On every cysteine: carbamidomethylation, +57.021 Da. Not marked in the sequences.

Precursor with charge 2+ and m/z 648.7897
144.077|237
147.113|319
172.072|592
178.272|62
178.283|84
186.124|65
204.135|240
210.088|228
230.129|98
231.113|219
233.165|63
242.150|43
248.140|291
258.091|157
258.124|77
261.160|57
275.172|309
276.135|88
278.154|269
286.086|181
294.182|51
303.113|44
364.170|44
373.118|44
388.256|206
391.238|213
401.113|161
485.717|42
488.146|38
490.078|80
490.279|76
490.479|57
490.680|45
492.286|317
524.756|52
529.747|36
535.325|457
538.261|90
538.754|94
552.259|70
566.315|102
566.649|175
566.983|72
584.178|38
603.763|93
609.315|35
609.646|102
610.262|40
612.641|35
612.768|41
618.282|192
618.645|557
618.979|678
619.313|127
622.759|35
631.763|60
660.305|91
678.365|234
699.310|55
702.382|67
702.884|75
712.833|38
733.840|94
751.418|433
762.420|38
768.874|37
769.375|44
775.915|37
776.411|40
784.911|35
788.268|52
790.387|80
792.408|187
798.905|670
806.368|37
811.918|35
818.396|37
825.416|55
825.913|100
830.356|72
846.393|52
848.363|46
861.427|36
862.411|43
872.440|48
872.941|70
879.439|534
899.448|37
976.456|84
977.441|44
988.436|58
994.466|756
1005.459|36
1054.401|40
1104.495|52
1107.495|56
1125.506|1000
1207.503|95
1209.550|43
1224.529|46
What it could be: {"(carb)-QMDSNWTLMK": 0.65, "other": 0.35}
Neutral mass: 1295.565 Da
Annotation: 1125.506 y9, 994.466 y8, 172.072 b1, 879.439 y7, 147.113 y1, 492.286 y4, 278.154 y2, 144.077 a1, 678.365 y5, 391.238 y3, 792.408 y6, 286.086 b2-NH3, 401.113 b3-NH3, 976.456 y8-H2O, 1107.495 y9-H2O, 788.268 b6-NH3, 977.441 y8-NH3, 303.113 b2, 862.411 y7-NH3, 488.146 b4-NH3, 861.427 y7-H2O

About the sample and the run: Organisms in this study: Homo sapiens and Mus musculus. Recorded for this sample: genotype: JMJD5 wild type. Digestion enzyme: trypsin. Setup: Orbitrap Fusion Lumos, HCD.